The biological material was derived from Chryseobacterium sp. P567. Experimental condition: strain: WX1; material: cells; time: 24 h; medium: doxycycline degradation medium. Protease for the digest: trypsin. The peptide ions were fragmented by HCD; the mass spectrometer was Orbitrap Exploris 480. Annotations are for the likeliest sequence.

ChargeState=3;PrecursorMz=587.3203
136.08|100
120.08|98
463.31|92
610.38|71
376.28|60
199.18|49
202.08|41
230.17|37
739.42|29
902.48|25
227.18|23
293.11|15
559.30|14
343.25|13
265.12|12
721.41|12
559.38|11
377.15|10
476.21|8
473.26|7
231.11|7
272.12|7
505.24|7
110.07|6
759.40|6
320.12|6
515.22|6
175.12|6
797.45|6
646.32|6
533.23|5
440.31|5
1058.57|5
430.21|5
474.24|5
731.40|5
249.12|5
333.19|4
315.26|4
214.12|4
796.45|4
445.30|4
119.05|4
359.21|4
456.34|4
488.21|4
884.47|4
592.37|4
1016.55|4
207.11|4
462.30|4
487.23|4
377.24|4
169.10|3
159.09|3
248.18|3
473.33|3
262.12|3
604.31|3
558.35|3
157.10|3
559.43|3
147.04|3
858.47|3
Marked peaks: y1 +K[TMT6plex] 376.28, y2 +S 463.31, y3 +F 610.38, y4 +E 739.42, y5 +Y 902.48, y7 +GV 1058.57, b2 +LI 227.18, b8 759.40, b9 +V 858.47, y2-H2O 445.30, y3-H2O 592.37, y4-H2O 721.41, y5-H2O 884.47, a2 199.18, int VG 157.10, int VGG 214.12, int GGF 262.12, int YE-CO 265.12, int DGV 272.12, int YE 293.11, int GFD 320.12, int GGFD 377.15, immonium F 120.08, immonium Y 136.08, cleaved tag 230.17
Assignment: LIVGGFDGVYEFSK[TMT6plex] (99%)
Formula: C81[13C]4H127N16[15N]O23 | Theoretical neutral mass: 1758.9395 Da | Error: -0.3 ppm | Explained intensity: 74% | Backbone bonds with an ion: 8 of 13 | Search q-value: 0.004